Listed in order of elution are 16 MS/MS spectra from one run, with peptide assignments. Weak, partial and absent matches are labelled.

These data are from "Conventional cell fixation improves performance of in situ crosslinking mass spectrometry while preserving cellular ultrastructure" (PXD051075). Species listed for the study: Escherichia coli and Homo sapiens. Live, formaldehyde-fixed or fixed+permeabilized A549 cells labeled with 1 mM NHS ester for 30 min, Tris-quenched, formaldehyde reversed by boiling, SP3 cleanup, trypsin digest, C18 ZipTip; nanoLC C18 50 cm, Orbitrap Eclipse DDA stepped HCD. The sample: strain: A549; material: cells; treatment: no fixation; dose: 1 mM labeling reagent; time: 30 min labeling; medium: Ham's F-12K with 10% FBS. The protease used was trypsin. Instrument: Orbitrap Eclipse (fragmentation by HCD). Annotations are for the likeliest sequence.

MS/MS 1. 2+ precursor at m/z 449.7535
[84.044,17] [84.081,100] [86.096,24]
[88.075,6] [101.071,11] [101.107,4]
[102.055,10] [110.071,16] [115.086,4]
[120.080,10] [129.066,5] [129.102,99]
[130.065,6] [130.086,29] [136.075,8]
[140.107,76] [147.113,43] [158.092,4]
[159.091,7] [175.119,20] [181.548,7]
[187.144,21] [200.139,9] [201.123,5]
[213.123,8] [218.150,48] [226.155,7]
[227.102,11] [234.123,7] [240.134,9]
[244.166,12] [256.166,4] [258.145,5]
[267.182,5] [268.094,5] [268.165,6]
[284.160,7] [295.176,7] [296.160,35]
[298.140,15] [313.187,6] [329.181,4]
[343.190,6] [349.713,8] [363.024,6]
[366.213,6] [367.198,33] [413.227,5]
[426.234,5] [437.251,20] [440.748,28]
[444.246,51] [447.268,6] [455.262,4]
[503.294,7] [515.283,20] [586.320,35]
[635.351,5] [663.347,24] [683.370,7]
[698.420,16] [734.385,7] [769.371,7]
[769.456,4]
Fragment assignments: y1 147.113, y2 218.150, y4 444.246, y5 515.283, y5²⁺ 258.145, y6 586.320, b2 313.187, b4 455.262, y1-H2O 129.102, y1-NH3 130.086, y2-H2O 200.139, y2-NH3 201.123, y3-H2O 329.181, y4-H2O 426.234, b2-H2O 295.176, b2-NH3 296.160, b3-H2O 366.213, b3-NH3 367.198, b4-H2O 437.251, b6-H2O 663.347, b7-H2O 734.385, a1 101.071, prec-H2O²⁺ 440.748, PE internal 227.102, AAP internal 240.134, K(prop)A internal 256.166, APE internal 298.140, imm. E-H2O 84.044, imm. K-NH3 84.081, imm. K 101.107, imm. E 102.055
Peptide call: QK(prop)AAPEAK - 90%
Chemical formula: C39H67N11O13
Residues whose order the peaks leave open: Q1-K2, P5-E6

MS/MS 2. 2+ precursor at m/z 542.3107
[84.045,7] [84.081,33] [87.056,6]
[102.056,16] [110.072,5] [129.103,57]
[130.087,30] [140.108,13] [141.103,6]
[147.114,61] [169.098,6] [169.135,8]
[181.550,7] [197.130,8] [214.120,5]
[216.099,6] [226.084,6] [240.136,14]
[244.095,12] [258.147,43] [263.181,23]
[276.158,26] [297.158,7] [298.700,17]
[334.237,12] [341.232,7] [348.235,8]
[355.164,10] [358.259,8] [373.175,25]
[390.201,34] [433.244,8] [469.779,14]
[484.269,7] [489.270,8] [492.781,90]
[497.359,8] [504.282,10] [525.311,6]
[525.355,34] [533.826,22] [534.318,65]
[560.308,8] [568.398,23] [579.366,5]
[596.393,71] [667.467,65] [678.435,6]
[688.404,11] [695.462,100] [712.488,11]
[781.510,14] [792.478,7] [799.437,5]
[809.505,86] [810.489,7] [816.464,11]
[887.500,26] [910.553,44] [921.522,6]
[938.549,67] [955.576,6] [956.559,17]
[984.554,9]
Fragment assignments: y1 147.114, y4 433.244, y5 504.282, y6 688.404, y7 816.464, y8 887.500, y9 984.554, y9²⁺ 492.781, b2 197.130, y1-H2O 129.103, y1-NH3 130.087, y2-NH3 258.147, y7-NH3 799.437, y9-NH3²⁺ 484.269, a2 169.135, PAQ internal 297.158, imm. Q-NH3 84.045, imm. K-NH3 84.081
Peptide call: VPAQK(prop)ATGQK - 75%; or anything else - 25%

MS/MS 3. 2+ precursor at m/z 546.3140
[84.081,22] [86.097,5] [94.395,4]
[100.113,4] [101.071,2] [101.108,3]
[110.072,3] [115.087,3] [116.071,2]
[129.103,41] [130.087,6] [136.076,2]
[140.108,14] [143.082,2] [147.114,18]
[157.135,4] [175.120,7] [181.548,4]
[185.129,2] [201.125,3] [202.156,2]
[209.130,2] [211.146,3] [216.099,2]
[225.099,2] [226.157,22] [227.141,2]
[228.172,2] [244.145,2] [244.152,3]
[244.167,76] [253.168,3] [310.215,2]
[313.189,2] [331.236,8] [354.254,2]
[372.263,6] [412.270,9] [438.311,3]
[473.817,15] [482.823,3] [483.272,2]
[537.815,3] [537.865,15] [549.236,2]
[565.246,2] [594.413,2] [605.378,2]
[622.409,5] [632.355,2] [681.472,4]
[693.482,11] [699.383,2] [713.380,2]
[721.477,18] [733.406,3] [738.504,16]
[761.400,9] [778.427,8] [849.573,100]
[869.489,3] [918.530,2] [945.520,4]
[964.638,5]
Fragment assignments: y1 147.114, y2 331.236, b5 632.355, b6 761.400, b7 945.520, y1-H2O 129.103, y1-NH3 130.087, b2-NH3 253.168, a6 733.406, imm. K-NH3 84.081, imm. L/I 86.097, imm. Q 101.071, imm. K 101.108, imm. Y 136.076
Peptide call: LRQYAEK(prop)K - 40%; or anything else - 60%

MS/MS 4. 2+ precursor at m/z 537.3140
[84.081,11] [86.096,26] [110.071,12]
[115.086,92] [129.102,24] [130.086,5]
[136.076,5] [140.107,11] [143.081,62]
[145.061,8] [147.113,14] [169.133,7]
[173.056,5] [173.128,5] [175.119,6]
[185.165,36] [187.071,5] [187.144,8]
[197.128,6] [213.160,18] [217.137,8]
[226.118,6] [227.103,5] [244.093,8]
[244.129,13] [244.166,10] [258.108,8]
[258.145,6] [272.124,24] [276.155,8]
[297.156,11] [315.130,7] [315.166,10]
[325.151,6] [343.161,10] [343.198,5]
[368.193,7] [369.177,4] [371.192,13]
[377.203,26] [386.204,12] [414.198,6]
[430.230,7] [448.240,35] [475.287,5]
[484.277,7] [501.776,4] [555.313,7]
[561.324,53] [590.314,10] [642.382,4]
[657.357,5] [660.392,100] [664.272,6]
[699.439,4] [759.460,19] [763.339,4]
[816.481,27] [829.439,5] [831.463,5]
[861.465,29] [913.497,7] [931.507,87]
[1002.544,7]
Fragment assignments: y1 147.113, y4 475.287, y5 590.314, y7 861.465, b2 213.160, y1-H2O 129.102, y1-NH3 130.086, a2 185.165, imm. K-NH3 84.081, imm. L/I 86.096
Peptide call: LVSK(prop)DGK(prop)SK - 40%; or anything else - 60%

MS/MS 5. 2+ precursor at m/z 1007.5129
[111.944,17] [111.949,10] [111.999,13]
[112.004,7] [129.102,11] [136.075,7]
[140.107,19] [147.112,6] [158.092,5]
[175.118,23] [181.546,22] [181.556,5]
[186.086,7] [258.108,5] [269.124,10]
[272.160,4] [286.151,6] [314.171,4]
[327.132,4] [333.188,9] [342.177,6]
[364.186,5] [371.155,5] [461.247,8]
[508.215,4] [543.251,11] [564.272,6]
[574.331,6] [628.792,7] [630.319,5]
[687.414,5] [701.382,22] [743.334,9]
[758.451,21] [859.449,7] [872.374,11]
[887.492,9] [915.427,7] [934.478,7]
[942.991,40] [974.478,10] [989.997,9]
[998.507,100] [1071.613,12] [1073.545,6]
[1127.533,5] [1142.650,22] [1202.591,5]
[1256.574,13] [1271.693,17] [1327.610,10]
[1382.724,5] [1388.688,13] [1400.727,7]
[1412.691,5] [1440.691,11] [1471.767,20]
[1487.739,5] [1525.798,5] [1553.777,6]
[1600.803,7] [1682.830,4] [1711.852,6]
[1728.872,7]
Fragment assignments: y1 175.118, y3 333.188, y4 461.247, y5 574.331, y6 687.414, y7 758.451, y8 887.492, y9 1071.613, y10 1142.650, y11 1271.693, y12 1400.727, y13 1471.767, y14 1600.803, y15 1728.872, y16²⁺ 942.991, b2 286.151, b4 543.251, b6 743.334, b7 872.374, b9 1127.533, b9²⁺ 564.272, b10 1256.574, b10²⁺ 628.792, b11 1327.610, b12 1440.691, b13 1553.777, y1-NH3 158.092, y12-H2O 1382.724, y15-NH3 1711.852, y16-NH3²⁺ 934.478, b2-NH3 269.124, a12 1412.691, prec-H2O²⁺ 998.507, QE internal 258.108, K(prop)E internal 314.171
Peptide call: ERQEAEEAK(prop)EALLQASR - 90%
Chemical formula: C83H140N26O32
Residues whose order the peaks leave open: A15-S16

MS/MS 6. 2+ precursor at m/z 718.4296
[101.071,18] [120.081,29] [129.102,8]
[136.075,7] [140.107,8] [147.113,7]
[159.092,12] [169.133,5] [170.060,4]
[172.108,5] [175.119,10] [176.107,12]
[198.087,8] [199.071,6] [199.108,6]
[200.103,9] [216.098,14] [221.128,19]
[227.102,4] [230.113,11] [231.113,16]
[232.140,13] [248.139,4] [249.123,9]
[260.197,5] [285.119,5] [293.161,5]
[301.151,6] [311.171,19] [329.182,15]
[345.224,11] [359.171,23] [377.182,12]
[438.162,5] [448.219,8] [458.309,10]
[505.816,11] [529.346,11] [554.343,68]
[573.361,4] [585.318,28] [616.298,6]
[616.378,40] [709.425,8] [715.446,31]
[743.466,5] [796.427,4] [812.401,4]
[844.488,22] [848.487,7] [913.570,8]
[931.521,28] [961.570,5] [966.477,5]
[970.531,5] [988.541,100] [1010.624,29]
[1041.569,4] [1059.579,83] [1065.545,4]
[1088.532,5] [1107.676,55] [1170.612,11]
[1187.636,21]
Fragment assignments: y1 147.113, y2 260.197, y4 573.361, y6 743.466, y8 913.570, y9 1010.624, y9²⁺ 505.816, y10 1107.676, y10²⁺ 554.343, b2 216.098, b3 329.182, y1-H2O 129.102, b2-H2O 198.087, b2-NH3 199.071, b3-H2O 311.171, a1 101.071, prec-H2O²⁺ 709.425
Peptide call: QSLPPGLAVK(prop)ELK - 90%
Chemical formula: C66H114N16O19
Residues whose order the peaks leave open: Q1-S2, G6-L7, A8-V9, K10-E11

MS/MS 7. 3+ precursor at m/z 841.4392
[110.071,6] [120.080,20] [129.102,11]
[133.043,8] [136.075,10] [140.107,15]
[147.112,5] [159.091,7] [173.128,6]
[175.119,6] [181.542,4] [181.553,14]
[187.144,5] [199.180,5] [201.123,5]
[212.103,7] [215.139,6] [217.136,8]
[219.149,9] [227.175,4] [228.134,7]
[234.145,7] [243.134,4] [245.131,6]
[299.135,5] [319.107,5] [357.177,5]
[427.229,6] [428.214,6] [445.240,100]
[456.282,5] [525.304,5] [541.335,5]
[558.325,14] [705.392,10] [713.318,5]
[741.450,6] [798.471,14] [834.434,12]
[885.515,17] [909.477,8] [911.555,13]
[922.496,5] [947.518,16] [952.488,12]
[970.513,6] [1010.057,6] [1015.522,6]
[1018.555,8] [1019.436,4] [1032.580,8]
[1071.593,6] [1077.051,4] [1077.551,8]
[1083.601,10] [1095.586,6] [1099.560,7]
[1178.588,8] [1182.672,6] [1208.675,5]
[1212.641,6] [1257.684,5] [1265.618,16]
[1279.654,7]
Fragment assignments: y1 147.112, y2 234.145, y4 445.240, y5 558.325, y6 705.392, y7 834.434, y8 947.518, y9 1018.555, y10 1178.588, y11 1265.618, b4 541.335, b6 741.450, b7 798.471, b8 911.555, b8²⁺ 456.282, b9 1071.593, b11 1257.684, y1-H2O 129.102, y4-H2O 427.229, y4-NH3 428.214, SL-CO internal 173.128, SL internal 201.123, PN internal 212.103, LE-CO internal 215.139, LE internal 243.134, PNS internal 299.135, SC(cam)A internal 319.107, imm. F 120.080, imm. C(cam) 133.043
Peptide call: KK(prop)LDSLGLC(cam)SVSC(cam)ALEFIPNSK - 65%; or K(prop)KLDSLGLC(cam)SVSC(cam)ALEFIPNSK - 25%

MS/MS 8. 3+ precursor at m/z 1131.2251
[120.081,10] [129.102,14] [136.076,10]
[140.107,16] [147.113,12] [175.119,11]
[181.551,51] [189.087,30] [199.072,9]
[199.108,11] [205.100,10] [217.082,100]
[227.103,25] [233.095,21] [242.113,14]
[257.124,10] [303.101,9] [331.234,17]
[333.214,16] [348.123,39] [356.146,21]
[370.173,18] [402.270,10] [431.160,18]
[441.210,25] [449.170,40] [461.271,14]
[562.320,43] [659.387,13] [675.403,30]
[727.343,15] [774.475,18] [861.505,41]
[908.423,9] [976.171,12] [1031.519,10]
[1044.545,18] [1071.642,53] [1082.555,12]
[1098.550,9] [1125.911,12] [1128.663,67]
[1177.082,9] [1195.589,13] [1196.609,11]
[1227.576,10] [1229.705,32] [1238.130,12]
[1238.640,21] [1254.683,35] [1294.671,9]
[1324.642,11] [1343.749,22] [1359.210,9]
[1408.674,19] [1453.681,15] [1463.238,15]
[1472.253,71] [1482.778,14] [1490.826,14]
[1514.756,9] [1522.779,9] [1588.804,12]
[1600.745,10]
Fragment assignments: y1 147.113, y3 333.214, y4 461.271, y5 562.320, y6 675.403, y7 774.475, y8 861.505, y10 1071.642, y11 1128.663, y12 1229.705, y13 1343.749, y14 1490.826, y21²⁺ 1238.130, y22²⁺ 1294.671, y23²⁺ 1359.210, y25²⁺ 1472.253, y26²⁺ 1522.779, b2 217.082, b3 348.123, b4 449.170, y1-H2O 129.102, y25-H2O²⁺ 1463.238, b2-H2O 199.072, b4-H2O 431.160, a2 189.087, TP internal 199.108, MT-CO internal 205.100, PE internal 227.103, MT internal 233.095, PEE internal 356.146, NTGP internal 370.173, imm. F 120.081, y21²⁺ 13C 1238.640
Peptide call: SEMTPEELQK(prop)REEEEFNTGPLSVLTQSVK - 90%
Chemical formula: C145H235N37O54S
Residues whose order the peaks leave open: S1-E2, P5-E6, Q9-E15, P20-L21, S27-V28

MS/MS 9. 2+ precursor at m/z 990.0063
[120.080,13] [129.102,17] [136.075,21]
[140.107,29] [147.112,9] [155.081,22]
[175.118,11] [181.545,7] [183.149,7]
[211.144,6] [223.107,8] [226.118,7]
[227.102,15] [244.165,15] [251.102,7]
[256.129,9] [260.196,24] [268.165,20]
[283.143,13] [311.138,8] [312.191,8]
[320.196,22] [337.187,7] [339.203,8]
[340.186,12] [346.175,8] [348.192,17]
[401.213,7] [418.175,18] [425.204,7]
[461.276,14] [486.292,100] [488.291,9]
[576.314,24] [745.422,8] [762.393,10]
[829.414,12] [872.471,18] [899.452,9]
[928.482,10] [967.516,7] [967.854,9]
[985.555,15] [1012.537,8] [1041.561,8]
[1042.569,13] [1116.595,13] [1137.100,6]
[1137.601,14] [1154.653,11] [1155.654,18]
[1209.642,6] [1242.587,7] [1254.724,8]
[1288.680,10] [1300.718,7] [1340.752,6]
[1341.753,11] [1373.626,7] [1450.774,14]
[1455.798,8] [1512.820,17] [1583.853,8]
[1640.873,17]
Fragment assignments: y1 147.112, y2 260.196, y4 486.292, y8 872.471, y9 985.555, y10 1116.595, y11 1300.718, y1-H2O 129.102, b3-H2O 256.129, IPE internal 340.186, imm. F 120.080
Peptide call: VSSFEEK(prop)MISDAIPELK - 40%; or anything else - 60%

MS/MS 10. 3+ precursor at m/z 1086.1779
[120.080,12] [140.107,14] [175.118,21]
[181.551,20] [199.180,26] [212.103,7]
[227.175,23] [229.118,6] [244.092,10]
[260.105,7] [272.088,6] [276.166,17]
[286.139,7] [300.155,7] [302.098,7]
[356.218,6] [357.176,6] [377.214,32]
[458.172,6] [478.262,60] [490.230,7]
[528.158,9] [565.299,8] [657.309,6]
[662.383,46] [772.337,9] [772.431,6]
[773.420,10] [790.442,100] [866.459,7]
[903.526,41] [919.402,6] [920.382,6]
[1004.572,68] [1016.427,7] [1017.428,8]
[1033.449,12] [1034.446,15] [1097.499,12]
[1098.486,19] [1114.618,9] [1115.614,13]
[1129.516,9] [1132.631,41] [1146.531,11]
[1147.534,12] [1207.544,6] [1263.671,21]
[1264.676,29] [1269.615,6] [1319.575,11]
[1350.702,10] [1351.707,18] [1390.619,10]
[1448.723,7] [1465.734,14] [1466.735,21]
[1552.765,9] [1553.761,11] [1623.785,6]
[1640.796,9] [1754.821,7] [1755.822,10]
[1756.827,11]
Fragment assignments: y1 175.118, y2 276.166, y3 377.214, y4 478.262, y10 1264.676, y11 1351.707, y12 1465.734, y13 1552.765, y15 1754.821, b2 227.175, b3 356.218, b6 657.309, b7 772.337, b8 919.402, b9 1033.449, b10 1146.531, y6-H2O 773.420, y9-H2O 1115.614, y12-NH3 1448.723, b9-NH3 1016.427, b10-NH3 1129.516, a2 199.180, GDA internal 244.092, LGD internal 286.139, DAL internal 300.155, EDG internal 302.098, LGDA internal 357.176, DFNL internal 490.230, imm. F 120.080, b9-NH3 13C 1017.428, b10 13C 1147.534, y12 13C 1466.735, y13 13C 1553.761, y15 13C 1755.822, y15 13C2 1756.827
Peptide call: LLEDGEDFNLGDALDSSNSMQTIQK(cam)TTTR - 75%; or anything else - 25%

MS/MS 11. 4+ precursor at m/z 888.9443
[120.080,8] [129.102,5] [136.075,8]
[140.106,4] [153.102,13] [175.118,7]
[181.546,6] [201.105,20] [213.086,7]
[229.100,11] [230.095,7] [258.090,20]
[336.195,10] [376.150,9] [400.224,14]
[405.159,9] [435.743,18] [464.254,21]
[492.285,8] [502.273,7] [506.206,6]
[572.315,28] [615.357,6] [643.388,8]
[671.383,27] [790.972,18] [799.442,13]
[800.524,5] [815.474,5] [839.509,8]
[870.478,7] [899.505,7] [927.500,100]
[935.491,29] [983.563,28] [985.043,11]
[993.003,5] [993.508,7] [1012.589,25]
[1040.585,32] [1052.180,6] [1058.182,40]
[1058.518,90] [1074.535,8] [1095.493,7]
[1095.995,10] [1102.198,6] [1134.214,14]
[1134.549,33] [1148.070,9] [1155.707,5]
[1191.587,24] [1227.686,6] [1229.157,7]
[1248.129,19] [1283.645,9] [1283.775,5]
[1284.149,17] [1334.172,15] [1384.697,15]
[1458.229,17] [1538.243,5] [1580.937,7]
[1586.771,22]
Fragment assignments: y6 800.524, y9 1155.707, y10 1283.775, y13 1580.937, y13²⁺ 790.972, y16²⁺ 985.043, y20²⁺ 1229.157, y1-H2O 129.102, imm. F 120.080, imm. Y 136.075
Peptide call: FMNSGQTC(cam)VAPDYILC(cam)DPSIQNQIVEKLK(prop)K - 20%; or FMNSGQTC(cam)VAPDYILC(cam)DPSIQNQIVEK(prop)LKK - 15%; or anything else - 65%

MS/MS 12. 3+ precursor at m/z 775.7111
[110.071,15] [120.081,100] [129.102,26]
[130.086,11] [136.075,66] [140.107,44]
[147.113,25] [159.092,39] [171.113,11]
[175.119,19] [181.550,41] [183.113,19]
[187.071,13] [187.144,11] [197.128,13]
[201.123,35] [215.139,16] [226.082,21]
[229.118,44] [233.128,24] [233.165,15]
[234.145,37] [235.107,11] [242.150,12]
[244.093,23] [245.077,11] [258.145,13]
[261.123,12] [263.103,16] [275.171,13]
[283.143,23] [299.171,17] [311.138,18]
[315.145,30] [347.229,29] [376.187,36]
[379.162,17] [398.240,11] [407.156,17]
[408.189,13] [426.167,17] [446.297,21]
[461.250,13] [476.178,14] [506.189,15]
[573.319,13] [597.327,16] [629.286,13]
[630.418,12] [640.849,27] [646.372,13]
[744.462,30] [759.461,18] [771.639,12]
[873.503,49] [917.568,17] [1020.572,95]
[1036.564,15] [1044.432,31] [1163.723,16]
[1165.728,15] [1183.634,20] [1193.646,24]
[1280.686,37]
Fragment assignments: y1 147.113, y2 234.145, y3 347.229, y4 446.297, y5 630.418, y6 744.462, y7 873.503, y8 1020.572, y9 1183.634, y10 1280.686, y10²⁺ 640.849, b2 229.118, b3 376.187, b8 1044.432, y1-H2O 129.102, y1-NH3 130.086, y4-NH3²⁺ 215.139, a2 201.123, EN-H2O internal 226.082, PY-CO internal 233.128, DF-CO internal 235.107, EN internal 244.093, DE internal 245.077, PY internal 261.123, DF internal 263.103, FY-CO internal 283.143, NK(prop) internal 299.171, FY internal 311.138, NK(prop)V internal 398.240, PYF internal 408.189, DFY internal 426.167, FDEN internal 506.189, imm. F 120.081, imm. Y 136.075
Peptide call: IDFYFDENPYFENK(prop)VLSK via the M+1 peak - 90%
Chemical formula: C111H154N22O33
Residues whose order the peaks leave open: I1-D2, Y4-N8

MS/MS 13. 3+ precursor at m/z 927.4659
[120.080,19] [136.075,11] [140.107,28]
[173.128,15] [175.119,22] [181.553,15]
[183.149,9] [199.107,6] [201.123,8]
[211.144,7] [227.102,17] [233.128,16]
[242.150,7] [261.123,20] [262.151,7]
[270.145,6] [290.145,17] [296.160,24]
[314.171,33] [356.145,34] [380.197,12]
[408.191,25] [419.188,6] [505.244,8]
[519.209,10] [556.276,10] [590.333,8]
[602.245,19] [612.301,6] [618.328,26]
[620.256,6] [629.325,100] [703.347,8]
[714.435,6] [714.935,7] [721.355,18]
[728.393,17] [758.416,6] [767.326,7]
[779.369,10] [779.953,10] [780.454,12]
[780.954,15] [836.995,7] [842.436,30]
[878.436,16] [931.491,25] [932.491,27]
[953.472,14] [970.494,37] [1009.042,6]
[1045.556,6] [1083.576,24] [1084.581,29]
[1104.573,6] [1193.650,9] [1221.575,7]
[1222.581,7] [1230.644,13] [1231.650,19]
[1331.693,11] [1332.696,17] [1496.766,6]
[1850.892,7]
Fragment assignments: y1 175.119, y2 290.145, y3 419.188, y5 629.325, y6 728.393, y7 842.436, y8 970.494, y9 1083.576, y10 1230.644, y11 1331.693, b2 314.171, b5 721.355, b7 931.491, y5-NH3 612.301, y8-NH3 953.472, b2-H2O 296.160, b4-H2O 556.276, b5-H2O 703.347, PI-CO internal 183.149, PE-CO internal 199.107, PI internal 211.144, PE internal 227.102, PY-CO internal 233.128, IQ internal 242.150, PY internal 261.123, PEE internal 356.145, PYF internal 408.191, PYFP internal 505.244, PEEY internal 519.209, PYFPI internal 618.328, PEEYT internal 620.256, PEEYTF internal 767.326, imm. F 120.080, imm. Y 136.075, b7 13C 932.491, y9 13C 1084.581, y10 13C 1231.650, y11 13C 1332.696
Peptide call: EK(prop)PYFPIPEEYTFIQNVPLEDR - 90%
Chemical formula: C131H190N28O39
Residues whose order the peaks leave open: E1-K2, P3-F5, P6-I7, P8-Y11, P18-L19

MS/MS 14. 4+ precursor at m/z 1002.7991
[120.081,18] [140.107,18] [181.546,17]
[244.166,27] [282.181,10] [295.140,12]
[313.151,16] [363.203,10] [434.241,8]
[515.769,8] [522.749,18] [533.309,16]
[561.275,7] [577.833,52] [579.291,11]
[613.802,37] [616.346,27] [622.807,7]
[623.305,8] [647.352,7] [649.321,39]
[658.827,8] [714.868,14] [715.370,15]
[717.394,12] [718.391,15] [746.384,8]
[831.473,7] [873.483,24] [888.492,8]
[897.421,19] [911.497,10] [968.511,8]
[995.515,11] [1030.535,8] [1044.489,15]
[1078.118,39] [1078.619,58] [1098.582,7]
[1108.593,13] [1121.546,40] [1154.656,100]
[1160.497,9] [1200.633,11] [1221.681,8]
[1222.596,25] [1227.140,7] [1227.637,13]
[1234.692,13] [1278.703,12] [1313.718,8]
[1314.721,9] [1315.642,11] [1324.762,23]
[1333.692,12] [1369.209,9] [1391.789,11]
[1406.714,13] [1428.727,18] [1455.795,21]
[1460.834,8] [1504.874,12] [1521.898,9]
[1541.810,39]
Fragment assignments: y2 244.166, y6 616.346, y7 717.394, y9 873.483, y11 1154.656, y11²⁺ 577.833, y13 1324.762, y22²⁺ 1078.118, b9 897.421, b10 1044.489, b10²⁺ 522.749, b11²⁺ 579.291, b12²⁺ 622.807, b13 1315.642, b14 1428.727, b14²⁺ 714.868, b15 1541.810, b12-H2O²⁺ 613.802, b13-H2O²⁺ 649.321, PK(prop) internal 282.181, PSQ-H2O internal 295.140, PSQ internal 313.151, PPPA internal 363.203, PPPAA internal 434.241, PPPAAV internal 533.309, imm. F 120.081, b12²⁺ 13C 623.305, b14²⁺ 13C 715.370, y22²⁺ 13C 1078.619
Peptide call: FGHSQTPAAFLSALLPSQPPPAAVNALGLPK(prop)GVTPAGFPK - 40%; or anything else - 60%

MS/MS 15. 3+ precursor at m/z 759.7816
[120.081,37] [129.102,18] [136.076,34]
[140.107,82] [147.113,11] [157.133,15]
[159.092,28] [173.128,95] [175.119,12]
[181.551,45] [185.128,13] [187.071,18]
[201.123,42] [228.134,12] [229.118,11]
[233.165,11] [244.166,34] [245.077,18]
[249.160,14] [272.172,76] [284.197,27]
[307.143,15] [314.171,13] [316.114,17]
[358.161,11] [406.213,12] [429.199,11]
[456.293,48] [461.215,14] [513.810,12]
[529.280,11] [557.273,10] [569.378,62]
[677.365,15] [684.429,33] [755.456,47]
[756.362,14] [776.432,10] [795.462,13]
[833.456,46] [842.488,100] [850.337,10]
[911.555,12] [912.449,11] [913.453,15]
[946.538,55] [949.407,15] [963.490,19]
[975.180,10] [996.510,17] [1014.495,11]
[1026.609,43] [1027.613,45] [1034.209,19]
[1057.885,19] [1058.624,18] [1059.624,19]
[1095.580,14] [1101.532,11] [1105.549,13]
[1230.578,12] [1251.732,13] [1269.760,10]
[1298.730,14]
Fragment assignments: y1 175.119, y2 272.172, y3 456.293, y4 569.378, y5 755.456, y6 842.488, y7 1026.609, y7²⁺ 513.810, b3 284.197, b13 1251.732, imm. W 159.092, y7 13C 1027.613
Peptide call: LGLVGVNLTLDGVK(prop)SWLK(prop)PR - 40%; or anything else - 60%

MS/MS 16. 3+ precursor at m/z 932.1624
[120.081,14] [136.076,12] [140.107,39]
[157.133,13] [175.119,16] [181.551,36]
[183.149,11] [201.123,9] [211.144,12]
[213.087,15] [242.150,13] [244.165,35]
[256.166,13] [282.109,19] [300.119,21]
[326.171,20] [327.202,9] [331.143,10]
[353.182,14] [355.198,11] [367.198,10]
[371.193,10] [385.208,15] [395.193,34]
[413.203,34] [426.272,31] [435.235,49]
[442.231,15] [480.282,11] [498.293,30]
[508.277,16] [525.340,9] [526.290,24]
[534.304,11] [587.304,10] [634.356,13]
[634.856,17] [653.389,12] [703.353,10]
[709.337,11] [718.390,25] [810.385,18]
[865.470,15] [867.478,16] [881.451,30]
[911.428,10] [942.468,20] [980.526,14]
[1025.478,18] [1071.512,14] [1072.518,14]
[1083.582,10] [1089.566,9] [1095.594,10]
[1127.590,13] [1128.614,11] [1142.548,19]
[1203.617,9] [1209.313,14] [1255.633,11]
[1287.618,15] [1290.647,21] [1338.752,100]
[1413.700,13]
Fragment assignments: y1 175.119, y3 435.235, y4 534.304, y8 942.468, y9 1071.512, y10 1142.548, y11 1255.633, y13 1413.700, b12²⁺ 634.356, b6-NH3²⁺ 355.198, imm. Y 136.076, b12²⁺ 13C 634.856, y9 13C 1072.518
Peptide call: NINK(prop)SLSALGNVISALAEGSTYVPYR via the M+1 peak - 35%; or anything else - 65%